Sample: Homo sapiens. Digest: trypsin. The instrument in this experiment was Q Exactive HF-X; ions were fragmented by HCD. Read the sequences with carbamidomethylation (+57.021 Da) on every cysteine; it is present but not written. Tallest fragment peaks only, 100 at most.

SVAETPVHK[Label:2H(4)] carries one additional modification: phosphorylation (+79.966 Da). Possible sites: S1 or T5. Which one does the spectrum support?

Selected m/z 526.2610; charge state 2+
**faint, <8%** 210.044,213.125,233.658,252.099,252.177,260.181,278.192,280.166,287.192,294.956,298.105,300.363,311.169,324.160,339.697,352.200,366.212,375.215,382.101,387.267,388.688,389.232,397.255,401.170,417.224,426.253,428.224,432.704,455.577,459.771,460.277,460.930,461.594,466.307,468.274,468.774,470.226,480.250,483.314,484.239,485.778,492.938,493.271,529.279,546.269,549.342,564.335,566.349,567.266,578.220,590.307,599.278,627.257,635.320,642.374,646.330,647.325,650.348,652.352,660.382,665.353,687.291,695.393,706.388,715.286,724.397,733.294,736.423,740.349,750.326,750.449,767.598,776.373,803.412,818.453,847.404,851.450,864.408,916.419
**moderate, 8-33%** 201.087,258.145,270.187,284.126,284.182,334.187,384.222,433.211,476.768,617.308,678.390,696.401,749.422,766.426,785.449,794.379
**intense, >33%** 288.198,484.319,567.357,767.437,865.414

ion(s): b3 at 258.145, y7^2+ at 433.211 and y7 at 865.414 | fits: T5 | does not fit: S1. The modification is on T5: SVAET[Phospho]PVHK[Label:2H(4)].

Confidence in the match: almost certain
Ion assignments:
y7-H3PO4 767.437
y7 865.414
y4 484.319
y5-H3PO4 567.357
y2 288.198
y7^2+ 433.211
y7-H3PO4^2+ 384.222
y5-H3PO4^2+ 284.182
y2-H2O 270.187
y6-H3PO4 696.401
b3 258.145
int(AE) 201.087
y6 794.379
int(PVH) 334.187
y4-H2O 466.307
int(AET[Phospho]) 382.101
y6-H2O 776.373
y5-H2O 647.325
y7-H2O 847.404
y6-H2O^2+ 388.688
y3 387.267
b8-H3PO4 803.412
b5-H3PO4 470.226